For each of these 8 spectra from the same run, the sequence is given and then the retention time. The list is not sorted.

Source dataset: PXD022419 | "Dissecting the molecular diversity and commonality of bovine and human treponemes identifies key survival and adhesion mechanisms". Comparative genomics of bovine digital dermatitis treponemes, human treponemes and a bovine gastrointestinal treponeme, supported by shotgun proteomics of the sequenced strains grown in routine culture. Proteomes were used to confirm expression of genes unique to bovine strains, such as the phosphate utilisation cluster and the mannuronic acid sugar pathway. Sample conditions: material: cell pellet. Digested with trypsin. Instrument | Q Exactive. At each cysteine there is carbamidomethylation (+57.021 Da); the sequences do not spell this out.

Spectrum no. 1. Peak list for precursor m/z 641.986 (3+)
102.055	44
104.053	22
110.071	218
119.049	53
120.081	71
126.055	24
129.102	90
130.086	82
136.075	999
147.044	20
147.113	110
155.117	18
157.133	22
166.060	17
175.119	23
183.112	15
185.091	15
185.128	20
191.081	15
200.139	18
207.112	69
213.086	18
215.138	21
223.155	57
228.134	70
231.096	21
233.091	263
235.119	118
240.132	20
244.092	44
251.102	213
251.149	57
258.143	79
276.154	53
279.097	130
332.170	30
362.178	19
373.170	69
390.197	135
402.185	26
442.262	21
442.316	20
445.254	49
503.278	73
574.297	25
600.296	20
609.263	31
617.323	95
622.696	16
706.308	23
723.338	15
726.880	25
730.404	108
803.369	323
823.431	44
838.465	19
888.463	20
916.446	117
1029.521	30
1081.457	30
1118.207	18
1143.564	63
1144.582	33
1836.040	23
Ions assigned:
y1	147.113
y2	276.154
y3	390.197
y4	503.278
y5	617.323
y6	730.404
y15++	823.431
b2	279.097
b6	723.338
b6++	362.178
b10	1081.457
y1-H2O	129.102
y1-NH3	130.086
y2-H2O	258.143
y3-NH3	373.170
y5-NH3	600.296
a2	251.102
internal-DP-CO	185.091
internal-LN-CO	200.139
internal-DP	213.086
internal-HI-CO	223.155
internal-LN	228.134
internal-PH	235.119
internal-NE	244.092
internal-HI	251.149
internal-PPH	332.170
internal-PPHI	445.254
internal-PPHIE	574.297
Imm-E	102.055
Imm-H	110.071
Imm-Y	136.075
Suggested sequence: YDPPHIEGGDILNINEK
Chance of being right: 99%
RT: 55.4 min

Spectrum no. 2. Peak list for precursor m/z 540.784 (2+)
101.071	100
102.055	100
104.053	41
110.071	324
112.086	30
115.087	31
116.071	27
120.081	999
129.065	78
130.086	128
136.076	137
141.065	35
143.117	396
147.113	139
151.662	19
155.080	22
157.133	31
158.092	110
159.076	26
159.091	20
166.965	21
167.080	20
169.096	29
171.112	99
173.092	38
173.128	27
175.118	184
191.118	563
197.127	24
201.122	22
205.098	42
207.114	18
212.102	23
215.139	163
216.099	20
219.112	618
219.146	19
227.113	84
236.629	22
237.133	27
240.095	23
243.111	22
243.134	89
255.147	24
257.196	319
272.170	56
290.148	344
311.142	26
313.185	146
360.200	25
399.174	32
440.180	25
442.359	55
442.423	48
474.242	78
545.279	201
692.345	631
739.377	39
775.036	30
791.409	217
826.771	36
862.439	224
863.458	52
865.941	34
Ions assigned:
y1	175.118
y3	360.200
y4	474.242
y5	545.279
y6	692.345
y7	791.409
y8	862.439
b2	219.112
b3	290.148
y1-NH3	158.092
a2	191.118
internal-AV-CO	143.117
internal-AV	171.112
Imm-Q	101.071
Imm-R-NH3	112.086
Imm-F	120.081
Suggested sequence: AFAVFANQGR
Chance of being right: 99%
RT: 47.5 min

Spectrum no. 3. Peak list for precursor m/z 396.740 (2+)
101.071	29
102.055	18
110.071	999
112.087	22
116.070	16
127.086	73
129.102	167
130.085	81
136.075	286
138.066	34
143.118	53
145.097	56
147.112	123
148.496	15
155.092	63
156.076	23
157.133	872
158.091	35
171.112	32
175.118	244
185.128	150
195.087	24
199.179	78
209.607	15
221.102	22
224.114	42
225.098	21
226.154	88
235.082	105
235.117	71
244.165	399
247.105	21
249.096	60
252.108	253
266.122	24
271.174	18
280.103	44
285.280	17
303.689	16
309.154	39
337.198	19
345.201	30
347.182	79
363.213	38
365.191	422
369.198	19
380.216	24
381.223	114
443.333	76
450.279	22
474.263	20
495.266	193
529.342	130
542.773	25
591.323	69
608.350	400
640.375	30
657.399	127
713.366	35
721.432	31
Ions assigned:
y1	147.112
y2	244.165
y3	381.223
y4	495.266
y5	608.350
y6	721.432
b2	185.128
y1-H2O	129.102
y1-NH3	130.085
y2-H2O	226.154
y3-H2O	363.213
y5-NH3	591.323
a2	157.133
internal-NH-CO	224.114
internal-HP	235.117
internal-NH	252.108
internal-INH	365.191
Imm-H	110.071
Suggested sequence: ALINHPK
Chance of being right: 99%
RT: 19.9 min

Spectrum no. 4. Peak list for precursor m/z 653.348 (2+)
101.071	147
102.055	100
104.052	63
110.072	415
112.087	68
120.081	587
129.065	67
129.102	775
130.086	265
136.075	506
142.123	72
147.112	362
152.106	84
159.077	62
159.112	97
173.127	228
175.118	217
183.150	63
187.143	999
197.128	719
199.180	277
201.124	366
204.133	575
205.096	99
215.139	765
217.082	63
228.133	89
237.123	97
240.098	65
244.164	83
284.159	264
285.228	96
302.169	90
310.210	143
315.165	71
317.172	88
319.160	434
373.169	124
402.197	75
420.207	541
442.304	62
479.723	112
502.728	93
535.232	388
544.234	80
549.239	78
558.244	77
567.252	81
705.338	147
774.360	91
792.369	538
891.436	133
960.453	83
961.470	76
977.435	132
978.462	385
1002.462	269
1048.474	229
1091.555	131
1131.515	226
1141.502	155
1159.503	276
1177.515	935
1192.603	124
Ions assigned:
y1	147.112
y2	204.133
y3	319.160
y4	420.207
y5	535.232
y7	705.338
y8	792.369
y9	891.436
y10	978.462
y11	1091.555
y12	1192.603
b2	215.139
y1-H2O	129.102
y1-NH3	130.086
y4-H2O	402.197
y8-H2O	774.360
y10-H2O	960.453
b2-H2O	197.128
b3-H2O	310.210
a2	187.143
internal-LS-CO	173.127
internal-LS	201.124
internal-DT	217.082
internal-TLS-H2O	284.159
internal-TLS	302.169
internal-SGID	373.169
Suggested sequence: ITLSVSGIDTDGK
Chance of being right: 99%
RT: 54.2 min

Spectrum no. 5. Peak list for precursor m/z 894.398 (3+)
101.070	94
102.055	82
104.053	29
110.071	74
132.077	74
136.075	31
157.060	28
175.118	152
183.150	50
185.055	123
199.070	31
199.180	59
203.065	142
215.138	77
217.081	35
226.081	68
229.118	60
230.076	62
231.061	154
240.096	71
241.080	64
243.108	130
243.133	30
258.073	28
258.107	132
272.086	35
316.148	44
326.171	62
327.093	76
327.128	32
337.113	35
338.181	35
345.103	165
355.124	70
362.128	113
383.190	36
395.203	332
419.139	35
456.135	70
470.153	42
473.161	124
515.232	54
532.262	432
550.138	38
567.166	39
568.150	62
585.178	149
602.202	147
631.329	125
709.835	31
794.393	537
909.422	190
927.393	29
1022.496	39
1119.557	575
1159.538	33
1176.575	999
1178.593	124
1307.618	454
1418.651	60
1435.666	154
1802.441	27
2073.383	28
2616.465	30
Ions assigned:
y1	175.118
y2	338.181
y3	395.203
y4	532.262
y5	631.329
y6	794.393
y7	909.422
y8	1022.496
y9	1119.557
y10	1176.575
y11	1307.618
y12	1435.666
b2	231.061
b3	345.103
b4	473.161
b5	602.202
y4-NH3	515.232
y10-NH3	1159.538
y12-NH3	1418.651
y12-NH3++	709.835
b3-H2O	327.093
b4-NH3	456.135
b5-NH3	585.178
a2	203.065
internal-SE-H2O	199.070
internal-EI-CO	215.138
internal-SE	217.081
internal-LD	229.118
internal-DN	230.076
internal-QE-H2O	240.096
internal-NQ	243.108
internal-EI	243.133
internal-QE	258.107
internal-LDS	316.148
internal-PLD	326.171
internal-GPLD	383.190
internal-DSSE	419.139
Imm-Q	101.070
Imm-E	102.055
Imm-M	104.053
Imm-H	110.071
Imm-Y	136.075
Suggested sequence: DDNQEILDSSEQMGPLDYVHGYR
Chance of being right: 99%
RT: 64.2 min

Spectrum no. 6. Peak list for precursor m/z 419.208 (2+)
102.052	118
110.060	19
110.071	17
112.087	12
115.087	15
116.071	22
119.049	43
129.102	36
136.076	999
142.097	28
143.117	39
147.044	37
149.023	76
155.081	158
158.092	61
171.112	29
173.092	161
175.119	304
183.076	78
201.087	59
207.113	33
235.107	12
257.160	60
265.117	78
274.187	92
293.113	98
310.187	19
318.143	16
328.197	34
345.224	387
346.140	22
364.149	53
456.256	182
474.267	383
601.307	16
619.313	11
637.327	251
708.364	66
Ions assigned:
y1	175.119
y2	274.187
y3	345.224
y4	474.267
y5	637.327
y6	708.364
b2	201.087
b3	364.149
y1-NH3	158.092
y2-NH3	257.160
y3-NH3	328.197
y4-H2O	456.256
y5-H2O	619.313
b2-H2O	183.076
b3-H2O	346.140
a2	173.092
internal-AV-CO	143.117
internal-AV	171.112
internal-AY-CO	207.113
internal-AY	235.107
internal-YE-CO	265.117
internal-YE	293.113
Imm-R-NH3	112.087
Imm-Y	136.076
Suggested sequence: EAYEAVR
Chance of being right: 99%
RT: 25.6 min

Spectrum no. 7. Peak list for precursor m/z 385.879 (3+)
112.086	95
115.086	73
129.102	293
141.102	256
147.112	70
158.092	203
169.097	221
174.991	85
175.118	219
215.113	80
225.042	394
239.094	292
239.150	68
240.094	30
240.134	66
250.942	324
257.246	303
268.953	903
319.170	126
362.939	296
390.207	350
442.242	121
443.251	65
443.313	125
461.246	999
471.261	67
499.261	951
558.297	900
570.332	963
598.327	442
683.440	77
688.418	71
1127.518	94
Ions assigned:
y1	175.118
y3	319.170
y4	390.207
y5	461.246
y6	558.297
b4	442.242
b5	499.261
b6	598.327
y1-NH3	158.092
y2-NH3	215.113
b2-NH3	239.150
a6	570.332
internal-PA-CO	141.102
internal-PA	169.097
internal-PAA	240.134
Imm-R-NH3	112.086
Suggested sequence: VRGEGVPAASGR
Chance of being right: 99%
RT: 20.4 min

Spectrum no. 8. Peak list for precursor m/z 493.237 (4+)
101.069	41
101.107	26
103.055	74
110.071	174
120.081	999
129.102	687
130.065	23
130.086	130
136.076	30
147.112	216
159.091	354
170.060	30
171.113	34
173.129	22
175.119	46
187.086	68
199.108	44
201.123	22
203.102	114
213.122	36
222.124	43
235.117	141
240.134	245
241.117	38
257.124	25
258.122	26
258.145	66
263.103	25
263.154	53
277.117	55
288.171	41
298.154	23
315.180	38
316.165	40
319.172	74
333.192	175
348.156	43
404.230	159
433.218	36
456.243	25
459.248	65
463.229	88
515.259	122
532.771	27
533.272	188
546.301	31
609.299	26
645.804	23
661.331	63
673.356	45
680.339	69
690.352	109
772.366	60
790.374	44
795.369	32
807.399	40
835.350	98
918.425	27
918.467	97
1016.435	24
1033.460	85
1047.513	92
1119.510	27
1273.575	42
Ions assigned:
y1	147.112
y2	333.192
y3	404.230
y4	533.272
y5	680.339
y6	795.369
b2	258.145
b4	456.243
b6	690.352
b8	918.467
b9	1047.513
b11++	645.804
y1-H2O	129.102
y1-NH3	130.086
y2-H2O	315.180
y2-NH3	316.165
y4-H2O	515.259
b2-H2O	240.134
b2-NH3	241.117
b11-NH3	1273.575
a1	101.107
internal-PT-CO	171.113
internal-PT	199.108
internal-PH	235.117
internal-AW	258.122
internal-DF	263.103
internal-FE	277.117
internal-FEA	348.156
internal-PTPH	433.218
internal-PHID	463.229
internal-PTPHI	546.301
internal-PTPHID	661.331
Imm-Q	101.069
Imm-H	110.071
Imm-F	120.081
Imm-W	159.091
Suggested sequence: KEPTPHIDEQDFEAWK
Chance of being right: 99%
RT: 48.3 min